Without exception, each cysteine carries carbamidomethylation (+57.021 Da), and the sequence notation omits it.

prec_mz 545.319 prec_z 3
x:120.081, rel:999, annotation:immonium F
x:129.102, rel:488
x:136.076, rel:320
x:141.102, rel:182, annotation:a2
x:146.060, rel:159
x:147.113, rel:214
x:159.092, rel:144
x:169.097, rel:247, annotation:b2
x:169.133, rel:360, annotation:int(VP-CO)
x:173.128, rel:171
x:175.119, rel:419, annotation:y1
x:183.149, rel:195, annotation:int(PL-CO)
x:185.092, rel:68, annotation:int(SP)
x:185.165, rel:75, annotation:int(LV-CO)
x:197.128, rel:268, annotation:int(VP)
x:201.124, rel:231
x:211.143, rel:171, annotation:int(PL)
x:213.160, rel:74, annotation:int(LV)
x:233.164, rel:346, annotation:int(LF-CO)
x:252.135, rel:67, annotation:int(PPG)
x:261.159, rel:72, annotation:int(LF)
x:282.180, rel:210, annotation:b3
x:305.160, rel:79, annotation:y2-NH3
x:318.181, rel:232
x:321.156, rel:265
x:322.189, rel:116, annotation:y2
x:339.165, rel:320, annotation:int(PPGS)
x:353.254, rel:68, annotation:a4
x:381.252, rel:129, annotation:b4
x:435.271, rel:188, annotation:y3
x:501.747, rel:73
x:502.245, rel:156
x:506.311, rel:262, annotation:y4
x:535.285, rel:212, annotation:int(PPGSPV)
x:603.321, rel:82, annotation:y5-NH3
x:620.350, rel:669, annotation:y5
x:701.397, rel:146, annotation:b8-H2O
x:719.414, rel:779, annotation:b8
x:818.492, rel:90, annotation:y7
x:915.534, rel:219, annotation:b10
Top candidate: APLVPPGSPVVNALFR
Chance of being right: 0.99
Other candidates: none
Elemental formula: C77H124N20O19 | Calculated monoisotopic mass: 1632.9352 Da | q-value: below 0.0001 | Species: Homo sapiens | Precursor neutral mass: 1632.935 Da | Stretches of unproven order: A1-P2, P5-S8

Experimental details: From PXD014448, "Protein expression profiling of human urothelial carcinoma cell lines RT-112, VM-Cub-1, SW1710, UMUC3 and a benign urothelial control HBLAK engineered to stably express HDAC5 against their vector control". The sample originates from Homo sapiens. Experimental condition: strain: RT-112; material: cultured cells; genotype: empty vector control; health: urothelial carcinoma; medium: DMEM GlutaMAX with 10% fetal calf serum. The enzyme used for digestion was trypsin. The peptide ions were fragmented by HCD; the mass spectrometer was Q Exactive.